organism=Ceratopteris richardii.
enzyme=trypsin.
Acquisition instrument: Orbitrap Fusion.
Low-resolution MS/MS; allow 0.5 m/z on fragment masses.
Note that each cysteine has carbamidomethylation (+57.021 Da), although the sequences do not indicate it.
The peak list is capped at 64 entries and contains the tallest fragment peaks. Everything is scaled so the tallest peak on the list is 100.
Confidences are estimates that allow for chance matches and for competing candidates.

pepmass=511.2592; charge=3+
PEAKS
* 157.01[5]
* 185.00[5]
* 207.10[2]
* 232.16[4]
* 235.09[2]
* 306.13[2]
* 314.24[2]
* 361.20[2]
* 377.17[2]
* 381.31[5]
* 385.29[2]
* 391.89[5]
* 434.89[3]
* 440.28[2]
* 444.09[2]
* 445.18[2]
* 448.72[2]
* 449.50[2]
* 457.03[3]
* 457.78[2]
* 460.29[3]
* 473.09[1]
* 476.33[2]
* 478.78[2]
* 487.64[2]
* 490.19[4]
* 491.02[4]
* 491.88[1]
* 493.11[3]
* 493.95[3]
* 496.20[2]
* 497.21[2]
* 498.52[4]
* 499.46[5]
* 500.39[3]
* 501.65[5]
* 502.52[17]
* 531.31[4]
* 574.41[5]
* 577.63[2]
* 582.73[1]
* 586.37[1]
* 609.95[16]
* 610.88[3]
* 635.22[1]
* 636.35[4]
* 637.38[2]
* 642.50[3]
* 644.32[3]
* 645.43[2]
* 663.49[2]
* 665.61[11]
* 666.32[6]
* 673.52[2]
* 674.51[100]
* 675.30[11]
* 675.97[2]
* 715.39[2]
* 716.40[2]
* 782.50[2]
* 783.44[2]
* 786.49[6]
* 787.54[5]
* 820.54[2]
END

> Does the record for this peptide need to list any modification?
None to report.

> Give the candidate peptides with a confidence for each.
* AIEALHNFQFEGR | very high

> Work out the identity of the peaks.
232.16 [y2], 361.20 [y3], 636.35 [y5], 574.41 [y9 2+], 609.95 [y10 2+], 674.51 [y11 2+], 665.61 [y11-H2O 2+], 637.38 [y5 iso1]

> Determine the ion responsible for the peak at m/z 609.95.
The ion observed at m/z 609.95 is y10 2+. It represents the last 10 residues (ALHNFQFEGR), charge 2+.

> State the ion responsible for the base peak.
Identity of m/z 674.51: y11 2+ - the last 11 residues (EALHNFQFEGR), charge 2+.